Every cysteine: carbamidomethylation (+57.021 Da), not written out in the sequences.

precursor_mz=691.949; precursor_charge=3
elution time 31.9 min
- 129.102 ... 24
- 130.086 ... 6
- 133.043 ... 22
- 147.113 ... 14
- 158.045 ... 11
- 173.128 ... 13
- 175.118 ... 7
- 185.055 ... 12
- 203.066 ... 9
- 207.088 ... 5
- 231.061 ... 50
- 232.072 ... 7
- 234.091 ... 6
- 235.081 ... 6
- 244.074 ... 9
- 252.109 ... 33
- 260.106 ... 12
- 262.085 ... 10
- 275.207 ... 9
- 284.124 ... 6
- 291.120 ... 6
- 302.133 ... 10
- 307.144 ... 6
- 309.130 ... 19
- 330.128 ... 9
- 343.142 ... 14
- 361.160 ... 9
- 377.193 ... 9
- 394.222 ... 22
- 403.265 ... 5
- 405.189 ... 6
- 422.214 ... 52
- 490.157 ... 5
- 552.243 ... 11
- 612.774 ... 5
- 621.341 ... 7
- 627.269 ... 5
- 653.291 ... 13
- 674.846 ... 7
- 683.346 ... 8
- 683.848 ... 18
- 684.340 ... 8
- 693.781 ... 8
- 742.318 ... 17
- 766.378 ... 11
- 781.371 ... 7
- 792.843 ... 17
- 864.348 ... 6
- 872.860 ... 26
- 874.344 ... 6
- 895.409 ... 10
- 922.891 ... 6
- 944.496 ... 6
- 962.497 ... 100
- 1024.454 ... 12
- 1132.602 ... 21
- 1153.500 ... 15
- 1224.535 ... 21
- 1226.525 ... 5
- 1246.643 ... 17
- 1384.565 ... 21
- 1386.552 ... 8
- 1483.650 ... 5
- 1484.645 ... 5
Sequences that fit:
1. N(+0.98)DVCTVCAEENCSMQKK (prob. 95%)
Formula: C79H132N24O33S4
Bond coverage: 14 of 16
Protein match: NTR domain-containing protein (A0A8C4F0G1)
Residues: 306-322
Protein's organism: Dicentrarchus labrax
Marked peaks:
* 129.102 = y1-H2O
* 130.086 = y1-NH3
* 133.043 = imm(C(cam))
* 147.113 = y1
* 203.066 = a2
* 231.061 = b2
* 275.207 = y2
* 302.133 = a3
* 330.128 = b3
* 403.265 = y3
* 490.157 = b4
* 612.774 = y10++
* 621.341 = y5
* 742.318 = y12++
* 781.371 = y6
* 792.843 = y13++
* 864.348 = y14-NH3++
* 872.860 = y14++
* 895.409 = y7
* 1024.454 = y8
* 1153.500 = y9
* 1224.535 = y10
* 1384.565 = y11
* 1483.650 = y12
* 1484.645 = y12 M+1

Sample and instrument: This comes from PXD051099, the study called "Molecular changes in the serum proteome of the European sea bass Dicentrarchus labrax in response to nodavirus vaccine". Taxon: Dicentrarchus labrax. Conditions of this sample: material: blood serum. Protein cleavage by trypsin. Instrument of acquisition: Orbitrap Exploris 480.